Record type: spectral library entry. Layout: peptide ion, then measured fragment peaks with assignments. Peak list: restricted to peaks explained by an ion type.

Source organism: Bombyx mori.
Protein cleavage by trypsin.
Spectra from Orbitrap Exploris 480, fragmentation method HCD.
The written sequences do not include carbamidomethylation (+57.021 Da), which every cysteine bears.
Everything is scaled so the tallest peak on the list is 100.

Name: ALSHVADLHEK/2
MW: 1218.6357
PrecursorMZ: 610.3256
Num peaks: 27
129.102 94 y1-H2O+
130.087 27 y1-NH3+
147.113 61 y1+
157.134 79 a2+
185.129 43 b2+
258.145 42 y2-H2O+
276.156 37 y2+
324.167 23 int SHV
380.195 18 int LHE
381.229 25 a4+
391.209 20 b4-H2O+
409.220 51 b4+
413.216 44 y3+
472.753 20 b9++
474.750 59 y8++
480.295 21 a5+
508.290 42 b5+
518.267 60 y9++
526.300 55 y4+
537.277 18 b10++
641.326 17 y5+
694.355 46 b7+
712.364 96 y6+
807.438 40 b8+
811.433 100 y7+
948.487 25 y8+
1035.526 45 y9+
Match probability: 0.99

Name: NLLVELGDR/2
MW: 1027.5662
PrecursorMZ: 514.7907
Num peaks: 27
112.087 1 imm(R-NH3)
158.093 3 y1-NH3+
175.119 24 y1+
185.165 7 int LV-CO
199.182 4 int LL-CO
200.140 100 a2+
201.124 3 int VE-CO
211.108 2 b2-NH3+
213.161 5 int LV
227.176 2 int LL
228.135 37 b2+
229.119 3 int VE
290.149 2 y2+
313.225 2 a3+
323.209 4 b3-H2O+
324.193 4 b3-NH3+
330.140 4 y3-NH3+
341.220 21 b3+
347.167 8 y3+
443.227 4 y4-NH3+
460.251 22 y4+
571.287 5 y5-H2O+
589.295 32 y5+
671.338 2 y6-NH3+
688.364 74 y6+
801.449 82 y7+
914.532 2 y8+
Match probability: 0.99

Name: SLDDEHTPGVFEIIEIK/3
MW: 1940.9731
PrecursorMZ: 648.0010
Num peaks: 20
173.129 100 a2+
183.114 6 b2-H2O+
201.124 51 b2+
238.120 6 int TPG-H2O
242.187 11 y2-H2O+
256.129 6 int TPG
260.198 15 y2+
356.219 7 int EII
371.230 11 y3-H2O+
389.241 6 y3+
497.165 8 int DDEH
502.327 9 y4+
615.412 14 y5+
727.437 8 y6-NH3+
744.455 10 y6+
798.327 11 b7+
891.518 11 y7+
952.403 8 b9+
1051.459 8 b10+
1144.662 18 y10+
Match probability: 0.99